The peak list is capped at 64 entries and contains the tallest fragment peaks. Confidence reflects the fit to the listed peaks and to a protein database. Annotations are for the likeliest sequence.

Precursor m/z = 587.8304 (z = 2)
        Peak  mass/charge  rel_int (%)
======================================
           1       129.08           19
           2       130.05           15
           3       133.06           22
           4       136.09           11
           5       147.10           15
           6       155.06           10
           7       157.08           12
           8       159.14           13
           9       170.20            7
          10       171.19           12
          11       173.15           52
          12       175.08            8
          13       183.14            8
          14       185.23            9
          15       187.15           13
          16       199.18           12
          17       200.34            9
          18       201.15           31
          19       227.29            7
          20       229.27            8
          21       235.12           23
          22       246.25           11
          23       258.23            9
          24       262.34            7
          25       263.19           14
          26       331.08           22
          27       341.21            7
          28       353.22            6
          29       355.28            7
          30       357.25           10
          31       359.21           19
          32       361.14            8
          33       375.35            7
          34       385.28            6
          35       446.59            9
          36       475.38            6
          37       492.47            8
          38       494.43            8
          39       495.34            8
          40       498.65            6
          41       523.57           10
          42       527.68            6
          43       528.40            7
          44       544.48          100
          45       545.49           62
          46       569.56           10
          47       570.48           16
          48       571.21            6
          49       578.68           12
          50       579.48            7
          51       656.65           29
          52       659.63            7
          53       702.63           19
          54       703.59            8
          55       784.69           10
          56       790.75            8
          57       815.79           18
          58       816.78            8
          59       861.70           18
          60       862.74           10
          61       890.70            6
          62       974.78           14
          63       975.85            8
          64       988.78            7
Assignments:
| m/z | ion |
|---|---|
| 147.10 | y1 |
| 246.25 | y2 |
| 375.35 | y3 |
| 861.70 | y8 |
| 974.78 | y9 |
| 201.15 | b2 |
| 385.28 | b4 |
| 229.27 | y2-NH3 |
| 183.14 | b2-H2O |
| 173.15 | a2 |
| 357.25 | y3-H2O or a4 |
| 862.74 | y8+i |
| 975.85 | y9+i |
Suggested sequence: TVIAMNGIEVK, very strong
Modified residues: none
Molecular formula: C51H91N13O16S
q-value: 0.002
Observed mass: 1173.646 Da
Order not fixed by the main ion series: T1-V2, M5-I8

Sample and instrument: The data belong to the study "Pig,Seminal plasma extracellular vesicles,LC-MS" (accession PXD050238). The sample was sourced from Sus scrofa domesticus. Experimental condition: strain: Yorkshire; material: seminal plasma extracellular vesicles; extract: ultracentrifugation-isolated vesicles, urea lysis, FASP trypsin digest. Enzymatic digestion was performed using trypsin. Measured on Orbitrap Fusion (HCD). The fragment scans are low resolution (about ±0.5 m/z).